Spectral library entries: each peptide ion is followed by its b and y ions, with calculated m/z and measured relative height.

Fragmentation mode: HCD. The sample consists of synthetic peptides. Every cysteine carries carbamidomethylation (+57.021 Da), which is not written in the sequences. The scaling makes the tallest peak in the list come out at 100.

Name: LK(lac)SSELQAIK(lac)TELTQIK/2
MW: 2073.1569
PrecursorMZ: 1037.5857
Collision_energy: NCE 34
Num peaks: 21
147.113 14 y1
260.197 16 y2
314.207 100 b2
388.255 11 y3
401.239 39 b3
489.303 45 y4
602.387 27 y5
617.314 13 b5
730.398 8 b6
731.430 24 y6
832.477 49 y7
858.457 5 b7
929.494 12 b8
1032.594 65 y8
1145.678 41 y9
1216.715 60 y10
1344.773 30 y11
1457.857 17 y12
1586.900 6 y13
1673.932 11 y14
1760.964 22 y15

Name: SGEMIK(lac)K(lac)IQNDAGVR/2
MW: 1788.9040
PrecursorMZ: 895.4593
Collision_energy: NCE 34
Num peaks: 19
145.061 9 b2
175.119 25 y1
274.103 68 b3
274.187 3 y2
331.209 12 y3
402.246 50 y4
405.144 39 b4
517.273 10 y5
518.228 18 b5
631.316 30 y6
636.849 6 y10(2+)
718.344 10 b6
759.374 65 y7
872.458 81 y8
918.460 12 b7
1072.575 100 y9
1272.691 100 y10
1385.775 29 y11
1516.815 3 y12

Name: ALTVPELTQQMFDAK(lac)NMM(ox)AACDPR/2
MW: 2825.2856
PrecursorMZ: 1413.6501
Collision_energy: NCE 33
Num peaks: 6
175.119 9 y1
185.128 9 b2
272.172 100 y2
286.176 16 b3
385.245 1 b4
387.199 1 y3

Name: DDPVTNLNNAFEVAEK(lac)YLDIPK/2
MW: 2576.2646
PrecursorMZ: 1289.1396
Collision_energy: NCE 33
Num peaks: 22
147.113 31 y1
231.061 7 b2
244.166 100 y2
328.114 54 b3
357.250 21 y3
427.182 22 b4
472.277 24 y4
528.230 14 b5
585.361 16 y5
642.273 8 b6
748.424 15 y6
755.357 24 b7
948.540 15 y7
983.443 6 b9
1054.480 9 b10
1077.583 11 y8
1148.620 26 y9
1247.688 17 y10
1376.731 13 y11
1523.799 12 y12
1594.836 9 y13
1822.922 8 y15